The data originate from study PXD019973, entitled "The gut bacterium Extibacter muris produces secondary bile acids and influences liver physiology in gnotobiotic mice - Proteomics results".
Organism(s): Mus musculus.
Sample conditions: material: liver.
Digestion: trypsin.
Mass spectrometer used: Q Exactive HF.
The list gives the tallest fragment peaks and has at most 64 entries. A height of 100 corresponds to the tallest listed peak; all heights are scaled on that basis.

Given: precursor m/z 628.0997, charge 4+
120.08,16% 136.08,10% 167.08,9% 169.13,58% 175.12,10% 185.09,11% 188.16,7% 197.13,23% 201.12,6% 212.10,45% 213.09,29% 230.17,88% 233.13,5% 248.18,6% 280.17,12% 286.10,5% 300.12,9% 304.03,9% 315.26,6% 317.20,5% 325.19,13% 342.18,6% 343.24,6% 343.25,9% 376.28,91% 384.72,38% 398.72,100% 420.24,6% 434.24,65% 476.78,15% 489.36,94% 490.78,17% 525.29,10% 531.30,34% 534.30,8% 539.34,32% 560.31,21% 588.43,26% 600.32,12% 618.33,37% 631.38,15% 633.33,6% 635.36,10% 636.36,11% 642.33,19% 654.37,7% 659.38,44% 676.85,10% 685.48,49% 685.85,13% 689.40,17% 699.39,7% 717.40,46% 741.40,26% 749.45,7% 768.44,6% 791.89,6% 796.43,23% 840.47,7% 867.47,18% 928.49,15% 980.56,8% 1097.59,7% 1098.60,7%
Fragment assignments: 376.28 -> y1, 489.36 -> y2, 588.43 -> y3, 685.48 -> y4, 343.24 -> y4²⁺, 343.25 -> b1, 560.31 -> b3, 659.38 -> b4, 796.43 -> b5, 398.72 -> b5²⁺, 867.47 -> b6, 434.24 -> b6²⁺, 980.56 -> b7, 490.78 -> b7²⁺, 534.30 -> b8²⁺, 642.33 -> b10²⁺, 685.85 -> b11²⁺, 791.89 -> b13²⁺, 525.29 -> b8-H2O²⁺, 633.33 -> b10-H2O²⁺, 676.85 -> b11-H2O²⁺, 315.26 -> a1, 631.38 -> a4, 768.44 -> a5, 167.08 -> SP-H2O internal, 169.13 -> PV-CO internal, 185.09 -> SP internal, 197.13 -> PV internal, 201.12 -> IS internal, 213.09 -> PD internal, 300.12 -> DSP internal, 230.17 -> whole tag
Top candidate: (tmt)-IGC(cam)VHAISTDSPDLEPVLK(tmt) (prob. 99%)
Formula: C105[13C]8H187N25[15N]2O34S; Monoisotopic mass: 2508.3664 Da; Bonds covered: 14 of 18; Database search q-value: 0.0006; Protein: Kininogen-1 (Kng1, O08677); Position in protein: 142-160; Neutral mass: 2508.370 Da; Order not fixed by the main ion series: G2-C3, T9-D10, P12-D13, L14-E15